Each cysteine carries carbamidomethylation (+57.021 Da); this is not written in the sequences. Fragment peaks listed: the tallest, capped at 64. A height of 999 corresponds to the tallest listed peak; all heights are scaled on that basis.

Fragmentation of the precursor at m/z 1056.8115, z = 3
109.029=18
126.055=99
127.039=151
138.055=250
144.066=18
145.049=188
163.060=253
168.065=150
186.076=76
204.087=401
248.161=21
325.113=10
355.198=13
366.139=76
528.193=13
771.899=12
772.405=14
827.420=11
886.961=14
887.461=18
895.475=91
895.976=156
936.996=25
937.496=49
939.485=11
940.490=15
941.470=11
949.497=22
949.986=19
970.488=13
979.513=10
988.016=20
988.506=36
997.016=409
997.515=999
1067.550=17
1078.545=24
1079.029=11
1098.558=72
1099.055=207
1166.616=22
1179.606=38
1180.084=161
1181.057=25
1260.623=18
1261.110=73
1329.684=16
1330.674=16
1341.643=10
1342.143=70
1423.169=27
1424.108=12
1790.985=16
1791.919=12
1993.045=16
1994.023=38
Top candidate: VPTREENLQVYN[Glycan:HexNAc2Hex6]VTK
How sure: 0.90
Molecular formula: C130H214N24O66; Calculated mass: 3167.4127 Da; Error: -0.0 ppm; Share of listed intensity explained: 40%; Source protein: Triadin (Trdn, E9Q9K5); Neutral mass: 3167.413 Da; Order taken from the database: V1-L8, N12-V13, T14-K15
Assignments:
109.029=18 "unassigned"
126.055=99 "unassigned"
127.039=151 "unassigned"
138.055=250 "ox HexNAc fragment"
144.066=18 "ox HexNAc fragment"
145.049=188 "unassigned"
163.060=253 "unassigned"
168.065=150 "ox HexNAc-2H2O"
186.076=76 "ox HexNAc-H2O"
204.087=401 "ox HexNAc"
248.161=21 "y2"
325.113=10 "unassigned"
355.198=13 "unassigned"
366.139=76 "ox HexHexNAc"
528.193=13 "ox Hex2HexNAc"
771.899=12 "b13^2"
772.405=14 "b13^2 13C"
827.420=11 "unassigned"
886.961=14 "unassigned"
887.461=18 "unassigned"
895.475=91 "Y0^2"
895.976=156 "Y0^2 13C"
936.996=25 "unassigned"
937.496=49 "unassigned"
939.485=11 "b8"
940.490=15 "unassigned"
941.470=11 "unassigned"
949.497=22 "unassigned"
949.986=19 "unassigned"
970.488=13 "unassigned"
979.513=10 "unassigned"
988.016=20 "unassigned"
988.506=36 "unassigned"
997.016=409 "Y1^2"
997.515=999 "unassigned"
1067.550=17 "b9"
1078.545=24 "unassigned"
1079.029=11 "unassigned"
1098.558=72 "Y2^2"
1099.055=207 "unassigned"
1166.616=22 "b10"
1179.606=38 "unassigned"
1180.084=161 "unassigned"
1181.057=25 "unassigned"
1260.623=18 "unassigned"
1261.110=73 "unassigned"
1329.684=16 "b11"
1330.674=16 "unassigned"
1341.643=10 "Y5^2"
1342.143=70 "unassigned"
1423.169=27 "unassigned"
1424.108=12 "unassigned"
1790.985=16 "unassigned"
1791.919=12 "unassigned"
1993.045=16 "unassigned"
1994.023=38 "unassigned"

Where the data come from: The biological material was derived from Mus musculus. Conditions of this sample: genotype: wild type; material: skeletal muscle; extract: integral membrane fraction (carbonate-extracted); time: adult. The protein sample was treated with trypsin for digestion.